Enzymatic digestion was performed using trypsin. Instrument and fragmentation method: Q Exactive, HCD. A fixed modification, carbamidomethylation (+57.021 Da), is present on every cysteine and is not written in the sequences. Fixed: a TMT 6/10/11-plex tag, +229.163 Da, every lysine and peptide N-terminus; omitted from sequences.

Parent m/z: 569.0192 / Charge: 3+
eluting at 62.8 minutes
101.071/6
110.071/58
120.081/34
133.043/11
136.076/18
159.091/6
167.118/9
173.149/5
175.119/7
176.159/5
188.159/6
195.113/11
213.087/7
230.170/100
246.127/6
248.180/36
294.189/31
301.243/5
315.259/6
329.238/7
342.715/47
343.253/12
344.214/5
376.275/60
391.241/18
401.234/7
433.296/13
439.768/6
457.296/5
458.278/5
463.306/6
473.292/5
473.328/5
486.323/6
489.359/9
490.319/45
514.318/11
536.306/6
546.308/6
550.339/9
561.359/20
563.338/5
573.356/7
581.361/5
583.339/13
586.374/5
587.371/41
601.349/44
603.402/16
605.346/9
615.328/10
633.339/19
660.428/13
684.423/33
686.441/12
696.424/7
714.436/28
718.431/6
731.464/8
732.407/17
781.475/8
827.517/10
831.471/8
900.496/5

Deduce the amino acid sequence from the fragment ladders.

The precursor, m/z 569.0192 with charge state 3+, has neutral mass 1704.036 Da.

y ladder, starting at 19.018 for water plus a proton, read from the C-terminus:
y1 376.275: +357.257 = K(+229.16)
y2 433.296: +57.021 = G
y3 490.319: +57.023 = G
y4 587.371: +97.052 = P
y5 684.423: +97.052 = P
y6 781.475: +97.052 = P
Gap from the last y ion to MH+: 923.57 = unidentified residues

b ions read from the N-terminal end; the starting point is a proton (1.007):
b? 344.214: +343.207 = possibly N, or G + G, after taking off the terminal +229.16
b? 401.234: +57.020 = G
b? 514.318: +113.084 = L/I
b? 601.349: +87.031 = S
b? 714.436: +113.087 = L/I
b? 827.517: +113.081 = L/I

Given the precursor mass, the b ion at 827.517 and the y ion at 781.475 break bonds that are 97.06 apart: P

Together the steps give <gap 343.207>GLSLLPPPPGGK, with each open stretch written as its mass. Mass does not tell L from I, so L stands for either.

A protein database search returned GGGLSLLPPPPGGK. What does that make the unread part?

Gap 343.207 -> (tmt)-GG (343.206)
Peptide mass: 1704.034 Da (calculated).

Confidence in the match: firm, 99%
Explained peaks: [(230.170, "tag ion"), (376.275, "y1"), (342.715, "y5++"), (490.319, "y3"), (601.349, "b5"), (587.371, "y4"), (684.423, "y5"), (294.189, "y4++"), (714.436, "b6"), (391.241, "y6++"), (433.296, "y2"), (583.339, "b5-H2O"), (686.441, "a6"), (514.318, "b4"), (195.113, "internal-PP"), (827.517, "b7"), (167.118, "internal-PP-CO"), (781.475, "y6"), (696.424, "b6-H2O"), (573.356, "a5"), (401.234, "b3"), (439.768, "y7++"), (486.323, "a4"), (473.292, "y3-NH3"), (344.214, "b2"), (563.338, "parent-NH3+++")]